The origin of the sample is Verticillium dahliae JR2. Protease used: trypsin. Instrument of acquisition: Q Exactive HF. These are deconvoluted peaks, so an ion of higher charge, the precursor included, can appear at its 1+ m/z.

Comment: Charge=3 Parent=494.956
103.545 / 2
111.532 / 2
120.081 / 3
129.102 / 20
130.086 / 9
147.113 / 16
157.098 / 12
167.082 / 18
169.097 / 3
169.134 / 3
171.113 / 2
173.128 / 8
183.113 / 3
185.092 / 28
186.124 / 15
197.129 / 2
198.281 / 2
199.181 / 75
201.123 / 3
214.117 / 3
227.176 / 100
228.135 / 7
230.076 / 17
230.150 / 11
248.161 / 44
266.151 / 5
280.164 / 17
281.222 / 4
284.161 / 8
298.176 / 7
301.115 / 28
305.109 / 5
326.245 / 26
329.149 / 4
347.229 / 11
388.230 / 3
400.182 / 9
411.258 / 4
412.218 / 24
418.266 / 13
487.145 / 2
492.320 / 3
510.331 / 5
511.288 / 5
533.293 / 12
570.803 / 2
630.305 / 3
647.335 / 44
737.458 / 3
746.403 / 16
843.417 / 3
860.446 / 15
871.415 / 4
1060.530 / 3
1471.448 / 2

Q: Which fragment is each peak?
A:
mz,ion
147.11,y1
248.16,y2
347.23,y3
418.27,y4
533.29,y5
647.34,y6
746.40,y7
860.45,y8
227.18,b2
326.25,b3
510.33,b5
737.46,b7
129.10,y1-H2O
130.09,y1-NH3
230.15,y2-H2O
201.12,y4-NH3^2
630.31,y6-NH3
843.42,y8-NH3
570.80,y11-NH3^2
492.32,b5-H2O
199.18,a2
157.10,internal PS-CO
167.08,internal PS-H2O
169.13,internal VP-CO
171.11,internal AV
185.09,internal PS
186.12,internal NV-CO
197.13,internal VP
214.12,internal NV
228.14,internal IN
230.08,internal ND
266.15,internal VPS-H2O
280.16,internal PSI-H2O
284.16,internal VPS
298.18,internal PSI
301.12,internal NDA
329.15,internal VND
400.18,internal VNDA
412.22,internal PSIN
511.29,internal PSINV

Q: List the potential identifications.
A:
* LLVPSINVNDAVTK, firm, 99%